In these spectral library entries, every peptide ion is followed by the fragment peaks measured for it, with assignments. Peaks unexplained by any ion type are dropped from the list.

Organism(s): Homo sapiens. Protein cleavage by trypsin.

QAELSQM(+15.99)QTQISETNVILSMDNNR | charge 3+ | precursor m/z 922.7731
175.120 11 y1
329.147 11 b3
403.205 15 y3
442.229 12 b4
518.236 13 y4
649.278 22 y5
736.307 95 y6
849.397 100 y7
962.476 87 y8
1061.540 10 y9
1143.515 14 b10-H2O
1161.525 10 b10
1175.588 10 y10
1256.600 22 b11-H2O
1274.607 10 b11
1473.657 14 b13-NH3
1474.721 6 y13-H2O
1492.719 13 y13
Estimated confidence: very strong

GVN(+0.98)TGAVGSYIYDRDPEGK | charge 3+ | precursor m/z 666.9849
129.102 100 a2
130.086 5 y1-NH3
136.076 11 Y immonium
147.113 7 y1
157.097 25 b2
159.076 4 internal TG
186.124 7 y2-H2O
189.087 9 internal N(+0.98)T-CO
199.071 5 internal N(+0.98)T-H2O
204.135 16 y2
217.083 8 internal N(+0.98)T
227.103 3 internal PE
230.114 7 internal TGA
256.093 9 internal N(+0.98)TG-H2O
272.125 9 b3
274.104 7 internal N(+0.98)TG
373.173 4 b4
430.231 35 y4
483.218 3 b6-H2O
661.310 3 p-NH3³⁺
671.824 3 y11²⁺
701.353 13 y6
816.384 9 y7
913.425 5 y17-NH3²⁺
979.451 33 y8
1092.532 18 y9
1255.593 14 y10
1342.629 10 y11
1399.650 62 y12
1498.726 4 y13
1569.753 13 y14
1626.769 18 y15
1842.848 16 y17
Estimated confidence: very strong